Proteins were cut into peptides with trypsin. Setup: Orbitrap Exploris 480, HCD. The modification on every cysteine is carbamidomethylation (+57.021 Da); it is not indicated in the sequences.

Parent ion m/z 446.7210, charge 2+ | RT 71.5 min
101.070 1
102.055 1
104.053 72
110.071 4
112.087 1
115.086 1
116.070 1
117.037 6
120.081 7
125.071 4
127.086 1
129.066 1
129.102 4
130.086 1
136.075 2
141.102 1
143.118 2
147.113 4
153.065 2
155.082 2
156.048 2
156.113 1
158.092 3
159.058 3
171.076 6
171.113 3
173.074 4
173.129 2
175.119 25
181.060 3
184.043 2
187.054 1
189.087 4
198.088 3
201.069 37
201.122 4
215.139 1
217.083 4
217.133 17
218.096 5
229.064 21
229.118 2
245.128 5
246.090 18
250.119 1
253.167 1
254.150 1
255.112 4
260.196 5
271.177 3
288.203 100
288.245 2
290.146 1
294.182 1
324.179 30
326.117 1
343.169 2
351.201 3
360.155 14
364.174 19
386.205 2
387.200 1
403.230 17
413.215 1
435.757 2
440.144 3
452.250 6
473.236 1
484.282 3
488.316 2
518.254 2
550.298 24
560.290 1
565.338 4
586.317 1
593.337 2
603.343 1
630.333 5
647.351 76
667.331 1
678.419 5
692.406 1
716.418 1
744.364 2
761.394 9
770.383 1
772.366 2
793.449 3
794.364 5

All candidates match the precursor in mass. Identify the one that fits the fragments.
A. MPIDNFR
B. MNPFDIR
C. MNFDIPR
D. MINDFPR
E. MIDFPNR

Candidate B, MNPFDIR.

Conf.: near certain, 99%
Peaks accounted for:
ion	m/z
y1	175.119
y2	288.203
y3	403.230
y4	550.298
y5	647.351
y5 2+	324.179
y6	761.394
b2	246.090
y1-NH3	158.092
y2-NH3	271.177
y3-NH3	386.205
y6-NH3	744.364
b2-NH3	229.064
b3-NH3	326.117
a2	218.096
internal DI-CO	201.122
internal PF-CO	217.133
internal DI	229.118
internal PF	245.128
internal PFD	360.155
internal PFDI	473.236
immonium M	104.053
immonium R-NH3	112.087
immonium F	120.081